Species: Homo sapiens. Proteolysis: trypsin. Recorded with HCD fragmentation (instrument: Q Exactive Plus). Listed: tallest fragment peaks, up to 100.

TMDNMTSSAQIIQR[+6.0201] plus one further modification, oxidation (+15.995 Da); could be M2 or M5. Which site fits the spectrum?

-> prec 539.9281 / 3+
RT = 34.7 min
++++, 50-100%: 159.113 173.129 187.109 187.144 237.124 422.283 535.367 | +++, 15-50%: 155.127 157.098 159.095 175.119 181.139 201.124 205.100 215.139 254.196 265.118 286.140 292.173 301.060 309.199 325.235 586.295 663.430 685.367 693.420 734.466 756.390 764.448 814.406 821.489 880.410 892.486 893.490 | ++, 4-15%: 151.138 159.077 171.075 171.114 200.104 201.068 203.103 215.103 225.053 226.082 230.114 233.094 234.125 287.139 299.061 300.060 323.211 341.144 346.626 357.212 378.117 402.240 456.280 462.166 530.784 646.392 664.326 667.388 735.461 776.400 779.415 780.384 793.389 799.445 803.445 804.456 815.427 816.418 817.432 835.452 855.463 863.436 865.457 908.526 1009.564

The position is M5, as in TMDNM[+15.9949]TSSAQIIQR[+6.0201]. When tested against b2 at 233.094 and b4 at 462.166, the placement at M5 holds and the placement at M2 does not.

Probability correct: 98%
Fragment ions: y1 (181.139), y2 (309.199), y3 (422.283), y4 (535.367), y5 (663.430), y6 (734.466), y7 (821.489), y8 (908.526), y9 (1009.564), b2 (233.094), b4 (462.166), y2-NH3 (292.173), y5-NH3 (646.392), y7-NH3 (804.456), y7-H2O 2+ (402.240), a2 (205.100)